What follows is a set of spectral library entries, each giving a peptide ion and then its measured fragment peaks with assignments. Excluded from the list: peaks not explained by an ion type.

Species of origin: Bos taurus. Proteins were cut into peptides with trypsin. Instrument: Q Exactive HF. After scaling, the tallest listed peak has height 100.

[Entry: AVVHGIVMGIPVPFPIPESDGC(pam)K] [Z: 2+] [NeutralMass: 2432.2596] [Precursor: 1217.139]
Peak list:
197.129(3.9) = internal PV
321.158(5.0) = y2
378.181(11.4) = y3
407.241(21.0) = b4
455.261(4.5) = internal PFPI
464.261(22.8) = b5
549.350(13.4) = a6
577.344(41.9) = b6
580.237(11.9) = y5
676.414(38.8) = b7
788.322(6.8) = y7-H2O
806.333(100.0) = y7
864.475(49.0) = b9
977.559(73.2) = b10
1016.469(37.5) = y9
1082.543(5.5) = y20++
1173.691(21.4) = b12
1260.596(68.9) = y11
1417.799(5.6) = b14
1456.710(87.0) = y13
1626.794(11.9) = y15
1856.900(9.7) = y17
2027.014(8.2) = y19
Confidence: 0.99

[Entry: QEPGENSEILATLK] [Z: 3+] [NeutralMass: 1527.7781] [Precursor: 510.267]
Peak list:
129.102(18.8) = y1-H2O
130.086(8.4) = y1-NH3
147.113(28.8) = y1
155.082(10.5) = internal PG
189.086(7.8) = internal SE-CO
199.072(18.1) = internal SE-H2O
199.181(8.6) = internal IL-CO
217.082(16.5) = internal SE
227.175(7.8) = internal IL
230.114(12.4) = a2
240.098(16.7) = b2-H2O
241.082(15.8) = b2-NH3
258.108(19.4) = b2
260.196(23.2) = y2
268.165(18.2) = internal LAT-H2O
284.124(36.6) = internal EPG
286.176(15.6) = internal LAT
361.245(29.7) = y3
394.172(8.9) = b4-H2O
398.166(37.0) = internal PGEN
399.262(12.4) = internal ILAT
412.183(8.7) = b4
414.270(8.5) = y4-H2O
432.281(66.8) = y4
485.200(12.6) = internal PGENS
523.213(11.5) = b5-H2O
527.354(7.7) = y5-H2O
541.224(13.9) = b5
545.365(100.0) = y5
614.241(13.7) = internal PGENSE
627.341(7.7) = y12-H2O++
637.258(11.0) = b6-H2O
655.270(17.3) = b6
658.449(97.6) = y6
724.289(12.2) = b7-H2O
742.300(11.5) = b7
769.483(7.4) = y7-H2O
787.494(20.0) = y7
853.330(7.4) = b8-H2O
854.318(12.1) = b8-NH3
871.338(15.8) = b8
874.523(11.8) = y8
Confidence: 0.99

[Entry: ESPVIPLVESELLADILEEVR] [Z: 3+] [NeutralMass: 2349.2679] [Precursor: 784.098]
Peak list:
169.134(17.3) = internal PV-CO
175.119(38.8) = y1
183.150(13.3) = internal IP-CO
197.129(25.8) = internal PV
199.072(14.0) = b2-H2O
201.124(12.7) = internal VE-CO
211.145(22.1) = internal IP
217.081(10.1) = b2
229.119(10.9) = internal VE
274.188(26.0) = y2
296.125(14.4) = b3-H2O
300.156(12.3) = internal LAD
310.213(30.2) = internal PVI
395.194(43.4) = b4-H2O
403.230(18.3) = y3
413.203(28.3) = b4
439.252(25.8) = internal PLVE
508.276(27.7) = b5-H2O
526.286(42.9) = b5
532.275(46.0) = y4
645.356(33.9) = y5
655.329(25.7) = internal PLVESE
758.439(39.8) = y6
835.492(10.6) = b8
873.468(83.8) = y7
944.506(100.0) = y8
964.532(18.9) = b9
1057.589(45.3) = y9
1170.667(17.6) = y10
1180.609(10.9) = b11
Confidence: 0.99